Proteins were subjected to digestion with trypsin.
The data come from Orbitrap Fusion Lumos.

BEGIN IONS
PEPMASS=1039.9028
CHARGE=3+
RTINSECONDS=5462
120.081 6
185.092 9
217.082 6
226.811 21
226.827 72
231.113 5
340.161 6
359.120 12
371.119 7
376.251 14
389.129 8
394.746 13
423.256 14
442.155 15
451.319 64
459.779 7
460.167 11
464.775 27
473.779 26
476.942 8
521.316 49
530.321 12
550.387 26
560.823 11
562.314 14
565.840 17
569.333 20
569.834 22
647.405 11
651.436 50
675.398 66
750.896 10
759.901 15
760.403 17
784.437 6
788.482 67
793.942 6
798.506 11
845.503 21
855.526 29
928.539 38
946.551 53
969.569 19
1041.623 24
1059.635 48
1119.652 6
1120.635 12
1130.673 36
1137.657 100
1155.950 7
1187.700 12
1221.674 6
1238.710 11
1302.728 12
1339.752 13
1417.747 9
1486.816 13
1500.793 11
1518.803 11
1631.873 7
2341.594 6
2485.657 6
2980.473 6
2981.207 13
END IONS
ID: (tmtpro)-AEGILGTIAGDDTIFTTPANGFTVK(tmtpro) - near certain
Modified residues: a TMTpro tag on the N-terminus and a TMTpro tag on K25 | Molecular formula: C128[13C]14H227N29[15N]4O44 | Intensity explained: 69% | Bonds covered: 22 of 24 | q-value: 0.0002 | Residues the ladder does not order: E2-G3, P18-A19
Identified fragments: 120.08 imm F, 217.08 internal DT, 340.16 internal PANG, 359.12 internal AGDD, 376.25 b1, 389.13 internal GDDT, 451.32 y1, 550.39 y2, 560.82 y8-17^2+, 562.31 b3, 569.33 y8^2+, 569.83 y8^2+ isotope, 647.41 a4, 651.44 y3, 675.40 b4, 788.48 b5, 798.51 y4, 845.50 b6, 855.53 y5, 928.54 b7-18, 946.55 b7, 969.57 y6, 1041.62 b8-18, 1059.64 b8, 1119.65 y8-18, 1120.64 y8-17, 1130.67 b9, 1137.66 y8, 1187.70 b10, 1221.67 y9-17, 1238.71 y9, 1302.73 b11, 1339.75 y10, 1417.75 b12, 1486.82 y11, 1500.79 b13-18, 1518.80 b13, 1631.87 b14